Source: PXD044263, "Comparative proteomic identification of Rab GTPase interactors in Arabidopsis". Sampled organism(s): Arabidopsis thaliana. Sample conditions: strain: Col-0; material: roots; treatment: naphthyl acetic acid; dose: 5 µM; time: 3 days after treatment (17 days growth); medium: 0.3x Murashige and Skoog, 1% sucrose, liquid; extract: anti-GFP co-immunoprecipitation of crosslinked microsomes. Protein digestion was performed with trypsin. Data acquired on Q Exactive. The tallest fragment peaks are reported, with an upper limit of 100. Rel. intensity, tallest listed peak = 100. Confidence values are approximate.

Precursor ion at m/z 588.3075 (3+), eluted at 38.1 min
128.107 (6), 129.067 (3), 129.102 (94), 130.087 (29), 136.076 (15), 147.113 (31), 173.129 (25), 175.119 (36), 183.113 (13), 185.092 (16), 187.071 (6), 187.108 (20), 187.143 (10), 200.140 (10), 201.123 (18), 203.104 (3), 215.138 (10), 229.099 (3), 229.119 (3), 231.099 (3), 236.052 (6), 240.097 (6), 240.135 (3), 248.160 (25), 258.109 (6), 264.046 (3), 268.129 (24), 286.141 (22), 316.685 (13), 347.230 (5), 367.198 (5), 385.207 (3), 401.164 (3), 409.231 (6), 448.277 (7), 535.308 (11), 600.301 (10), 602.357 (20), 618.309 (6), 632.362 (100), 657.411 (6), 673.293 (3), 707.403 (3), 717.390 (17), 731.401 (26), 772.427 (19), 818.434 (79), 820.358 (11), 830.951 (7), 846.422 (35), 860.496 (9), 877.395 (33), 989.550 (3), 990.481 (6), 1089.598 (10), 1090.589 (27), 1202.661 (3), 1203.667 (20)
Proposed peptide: AKESTTIDVGEPSTVTK
P(correct): 0.99
Mods: none
Theoretical neutral mass: 1761.8996 Da
Precursor mass error: +0.6 ppm
Intensity explained: 67%
Species: Arabidopsis thaliana
Stretches of unproven order: A1-K2, E3-T6, G10-E11
Peak assignments: y1-18 at 129.10, y1-17 at 130.09, y1 at 147.11, internal TV-28 at 173.13, b2-17 at 183.11, internal PS at 185.09, internal GE at 187.07, internal TI-28 at 187.14, b2 at 200.14, internal TV at 201.12, internal TT at 203.10, internal TI at 215.14, internal ID at 229.12, y2 at 248.16, internal VGE-18 at 268.13, internal VGE at 286.14, y6^2 at 316.69, y3 at 347.23, internal IDVG at 385.21, internal DVGE at 401.16, y4 at 448.28, y5 at 535.31, b6-18 at 600.30, b6 at 618.31, y6 at 632.36, b7 at 731.40, y8 at 818.43, b8 at 846.42